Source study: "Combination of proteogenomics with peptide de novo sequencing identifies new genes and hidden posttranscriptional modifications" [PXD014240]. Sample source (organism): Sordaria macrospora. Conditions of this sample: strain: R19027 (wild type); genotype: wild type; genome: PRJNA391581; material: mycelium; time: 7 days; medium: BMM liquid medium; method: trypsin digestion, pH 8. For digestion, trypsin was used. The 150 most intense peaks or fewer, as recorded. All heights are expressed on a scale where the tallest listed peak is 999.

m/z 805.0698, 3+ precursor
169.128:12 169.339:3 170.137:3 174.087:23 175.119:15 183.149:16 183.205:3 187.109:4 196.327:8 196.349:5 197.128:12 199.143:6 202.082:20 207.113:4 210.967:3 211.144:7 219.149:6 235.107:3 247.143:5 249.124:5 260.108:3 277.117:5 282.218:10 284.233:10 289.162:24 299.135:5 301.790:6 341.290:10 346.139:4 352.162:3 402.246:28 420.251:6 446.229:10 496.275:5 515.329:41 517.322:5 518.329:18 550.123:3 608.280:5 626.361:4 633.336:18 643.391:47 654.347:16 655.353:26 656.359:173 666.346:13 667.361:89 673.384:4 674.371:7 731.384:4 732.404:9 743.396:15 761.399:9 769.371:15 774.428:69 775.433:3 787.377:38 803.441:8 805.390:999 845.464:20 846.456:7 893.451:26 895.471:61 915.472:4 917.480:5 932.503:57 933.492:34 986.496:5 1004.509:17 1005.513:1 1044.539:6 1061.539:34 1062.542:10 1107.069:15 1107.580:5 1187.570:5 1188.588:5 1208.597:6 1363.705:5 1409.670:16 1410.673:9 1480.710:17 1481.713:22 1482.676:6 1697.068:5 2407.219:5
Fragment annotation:
174.087	a2
175.119	y1
202.082	b2
289.162	y2
299.135	b3
352.162	int(VDH)
402.246	y3
496.275	int(PLAVD)
515.329	y4
626.361	y5-NH3
633.336	int(PLAVDH)
643.391	y5
774.428	y6
775.433	y6 isotope
845.464	y7
915.472	b9-H2O
932.503	y8
933.492	b9
986.496	b10-H2O
1004.509	b10
1005.513	b10 isotope
1061.539	b11
1062.542	b11 isotope
1187.570	b13-H2O
1208.597	y10
1409.670	y13
1410.673	y13 isotope
1480.710	y14
1481.713	b15
Peptide call: NSPLAVDHVAGGSFESAMQLLNR
Match probability: 99%
Runners-up: nothing close
Calculated monoisotopic mass: 2412.1856 Da | Precursor error: +0.8 ppm | Share of listed intensity explained: 24% | Bond coverage: 14 of 22 | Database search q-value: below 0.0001 | Protein: Coatomer subunit alpha (SMACR_03535, A0A8S8ZZB5) | Location: 920-942 | Neutral mass: 2412.188 Da | Residues the ladder does not order: N1-S2, L4-V9, G12-S13, F14-E15